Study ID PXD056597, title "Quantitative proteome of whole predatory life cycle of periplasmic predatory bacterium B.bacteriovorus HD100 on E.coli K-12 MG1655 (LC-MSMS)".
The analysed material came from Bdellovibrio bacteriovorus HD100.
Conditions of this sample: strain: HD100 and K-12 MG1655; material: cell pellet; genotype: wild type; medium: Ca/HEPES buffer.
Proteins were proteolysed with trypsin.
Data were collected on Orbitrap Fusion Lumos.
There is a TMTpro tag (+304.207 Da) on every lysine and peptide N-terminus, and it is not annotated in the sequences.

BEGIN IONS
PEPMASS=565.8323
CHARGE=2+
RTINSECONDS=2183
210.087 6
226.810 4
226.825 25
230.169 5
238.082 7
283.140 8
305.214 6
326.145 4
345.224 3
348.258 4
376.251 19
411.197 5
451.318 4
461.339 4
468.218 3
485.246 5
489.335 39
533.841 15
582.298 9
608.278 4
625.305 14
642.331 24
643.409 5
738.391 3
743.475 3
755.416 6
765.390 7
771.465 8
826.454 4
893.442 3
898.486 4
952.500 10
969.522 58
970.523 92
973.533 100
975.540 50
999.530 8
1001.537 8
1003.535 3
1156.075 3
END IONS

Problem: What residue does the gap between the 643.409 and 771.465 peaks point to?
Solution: The gap comes to 128.056. The residue that fits is glutamine (Q), residue mass 128.059.

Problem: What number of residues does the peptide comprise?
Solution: Residues: 8.

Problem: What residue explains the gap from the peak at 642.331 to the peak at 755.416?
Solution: Observed 113.085, residue mass 113.084, matched to leucine or isoleucine (L/I).

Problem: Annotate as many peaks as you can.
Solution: 283.14 -> internal PGQ, 305.21 -> intact tag, 348.26 -> a1, 376.25 -> b1, 411.20 -> internal PGQQ, 461.34 -> a2, 468.22 -> internal PGQQG, 489.34 -> b2, 625.31 -> y6-NH3, 642.33 -> y6, 643.41 -> b4, 738.39 -> y7-NH3, 743.48 -> a5, 755.42 -> y7, 771.47 -> b5

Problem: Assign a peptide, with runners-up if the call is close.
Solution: ALPGQQGR, 99%

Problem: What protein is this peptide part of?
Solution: Menaquinone-specific isochorismate synthase (menF, Q6MHQ4), residues 288 to 295.